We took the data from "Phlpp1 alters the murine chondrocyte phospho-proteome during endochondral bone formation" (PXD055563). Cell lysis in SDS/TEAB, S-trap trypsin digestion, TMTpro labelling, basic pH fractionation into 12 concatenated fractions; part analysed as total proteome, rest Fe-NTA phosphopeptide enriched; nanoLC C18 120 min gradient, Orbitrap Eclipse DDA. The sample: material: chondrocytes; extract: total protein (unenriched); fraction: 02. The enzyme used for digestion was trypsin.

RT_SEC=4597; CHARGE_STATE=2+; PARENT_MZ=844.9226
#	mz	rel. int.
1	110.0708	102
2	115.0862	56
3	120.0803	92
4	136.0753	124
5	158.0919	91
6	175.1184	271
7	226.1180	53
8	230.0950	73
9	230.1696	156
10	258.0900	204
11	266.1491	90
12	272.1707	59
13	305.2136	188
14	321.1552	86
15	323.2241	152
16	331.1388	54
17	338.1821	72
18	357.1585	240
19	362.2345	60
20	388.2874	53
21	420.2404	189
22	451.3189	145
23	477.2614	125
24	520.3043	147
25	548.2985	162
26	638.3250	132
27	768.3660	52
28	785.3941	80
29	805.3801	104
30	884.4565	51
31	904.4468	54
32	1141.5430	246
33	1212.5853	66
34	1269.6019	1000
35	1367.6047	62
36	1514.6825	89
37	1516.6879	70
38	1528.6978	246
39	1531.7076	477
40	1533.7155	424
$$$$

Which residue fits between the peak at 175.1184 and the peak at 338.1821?
gap=163.0637; residue=tyrosine (Y); residue mass=163.0633

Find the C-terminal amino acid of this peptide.
Residue: arginine (R).

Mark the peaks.
1269.6019 = y12, 175.1184 = y1, 1141.5430 = y10, 357.1585 = int. PC(+57.02)V, 258.0900 = int. PC(+57.02), 420.2404 = b1, 305.2136 = tag ion, 548.2985 = b3, 520.3043 = a3, 638.3250 = y6, 477.2614 = b2, 136.0753 = imm. Y, 805.3801 = b5, 120.0803 = imm. F, 158.0919 = y1-NH3, 321.1552 = y2-NH3, 785.3941 = y7, 230.0950 = int. PC(+57.02)-CO, 338.1821 = y2, 1212.5853 = y11, 904.4468 = b6, 226.1180 = int. GAP, 768.3660 = y7-NH3, 884.4565 = y8

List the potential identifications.
  (+304.21)-DGAPC(+57.02)VFGGSVYR, 0.99

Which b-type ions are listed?
b1, b2, b3, b5 and b6.

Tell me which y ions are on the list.
y1, y2, y6, y7, y8, y10, y11 and y12.

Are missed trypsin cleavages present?
No missed cleavages.